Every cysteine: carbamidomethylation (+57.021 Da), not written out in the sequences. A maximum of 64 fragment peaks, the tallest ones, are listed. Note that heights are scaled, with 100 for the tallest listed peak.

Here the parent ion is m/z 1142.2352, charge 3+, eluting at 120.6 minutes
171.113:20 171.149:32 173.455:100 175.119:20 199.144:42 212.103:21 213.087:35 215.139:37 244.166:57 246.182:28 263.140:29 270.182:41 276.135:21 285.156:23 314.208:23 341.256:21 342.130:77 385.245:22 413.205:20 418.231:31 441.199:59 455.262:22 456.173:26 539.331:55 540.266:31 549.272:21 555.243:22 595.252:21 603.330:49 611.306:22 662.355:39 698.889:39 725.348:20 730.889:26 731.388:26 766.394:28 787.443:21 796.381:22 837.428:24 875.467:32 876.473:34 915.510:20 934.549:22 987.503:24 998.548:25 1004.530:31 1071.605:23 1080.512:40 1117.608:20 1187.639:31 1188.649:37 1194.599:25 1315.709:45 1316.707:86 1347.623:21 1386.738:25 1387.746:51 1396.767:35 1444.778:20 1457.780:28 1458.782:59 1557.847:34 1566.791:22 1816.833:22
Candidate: VVAMDLHADQIQGFFDIPLDHM(ox)QALPLM(ox)AR [high, 90%]
Modifications: oxidation on M22 and oxidation on M28 | Formula: C152H238N40O44S3 | Calculated mass: 3423.6778 Da | Explained intensity: 19% | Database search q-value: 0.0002 | Observed mass: 3423.684 Da | Residues the ladder does not order: M4-H7, D9-Q10, I11-M22, A24-L25, P26-A29
Marked peaks: 171.149: a(2); 175.119: y(1); 199.144: b(2); 270.182: b(3); 539.331: y(5)-64; 603.330: y(5); 766.394: b(7); 787.443: y(7); 837.428: b(8); 915.510: y(8); 998.548: y(9)-64; 1080.512: b(10)

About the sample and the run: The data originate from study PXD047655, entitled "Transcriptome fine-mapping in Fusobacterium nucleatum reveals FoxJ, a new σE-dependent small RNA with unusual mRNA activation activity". Organism(s): Fusobacterium nucleatum subsp. nucleatum ATCC 23726. Recorded for this sample: strain: ATCC 23726; material: cells; genome: NZ_CP028109.1. Protein cleavage by trypsin. The measurements used Orbitrap Fusion as the mass spectrometer and HCD for fragmentation.